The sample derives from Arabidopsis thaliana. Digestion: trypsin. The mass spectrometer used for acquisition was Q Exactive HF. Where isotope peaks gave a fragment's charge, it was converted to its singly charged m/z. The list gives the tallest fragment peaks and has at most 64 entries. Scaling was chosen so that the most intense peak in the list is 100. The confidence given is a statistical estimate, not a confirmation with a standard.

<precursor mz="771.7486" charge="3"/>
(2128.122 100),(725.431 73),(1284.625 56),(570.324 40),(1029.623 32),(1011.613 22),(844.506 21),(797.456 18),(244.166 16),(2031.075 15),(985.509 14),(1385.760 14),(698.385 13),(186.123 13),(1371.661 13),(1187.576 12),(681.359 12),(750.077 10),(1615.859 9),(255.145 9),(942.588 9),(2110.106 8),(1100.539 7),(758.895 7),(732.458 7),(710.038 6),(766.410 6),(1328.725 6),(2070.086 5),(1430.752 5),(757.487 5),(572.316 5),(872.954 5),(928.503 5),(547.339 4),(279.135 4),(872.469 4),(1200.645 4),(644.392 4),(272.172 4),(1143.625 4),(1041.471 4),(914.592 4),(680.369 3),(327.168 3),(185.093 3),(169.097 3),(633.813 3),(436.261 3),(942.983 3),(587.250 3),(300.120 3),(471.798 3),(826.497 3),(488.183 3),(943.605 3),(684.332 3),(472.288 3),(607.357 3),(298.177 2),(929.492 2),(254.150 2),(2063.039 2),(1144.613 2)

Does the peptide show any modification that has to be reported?
No modifications to list.

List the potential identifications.
GKPPRPVPLSPSDGMVQPTQPK
Estimated probability: 99%

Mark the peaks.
{"b2-NH3": 169.10, "SP internal": 185.09, "b2": 186.12, "y2": 244.17, "PLS internal": 298.18, "PSD internal": 300.12, "QPT internal": 327.17, "b9^2+": 471.80, "PSDGM internal": 488.18, "PPRPV internal": 547.34, "y5": 570.32, "PSDGMV internal": 587.25, "b12^2+": 607.36, "y12-H2O^2+": 633.81, "PPRPVP internal": 644.39, "y6-H2O": 680.37, "y6-NH3": 681.36, "y6": 698.39, "b7": 732.46, "b15^2+": 758.90, "y7": 797.46, "b17^2+": 872.47, "a9": 914.59, "y8": 928.50, "b9": 942.59, "y9": 985.51, "b10-H2O": 1011.61, "b10": 1029.62, "y10": 1100.54, "y11": 1187.58, "y12": 1284.63, "b13": 1328.73, "y13": 1371.66, "b14": 1385.76, "b16": 1615.86, "y19": 2031.08, "b20": 2070.09, "y20-H2O": 2110.11, "y20": 2128.12}

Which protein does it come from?
Calcium-binding EF hand family protein (AN1_LOCUS2300, A0A654ECX6), residues 551 to 572; the same sequence is also encoded elsewhere (other genes: 4).

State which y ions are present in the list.
y2, y5, y6, y7, y8, y9, y10, y11, y12, y13, y19 and y20.

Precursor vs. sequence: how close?
The computed m/z is 771.7510; the error is therefore -3.1 ppm.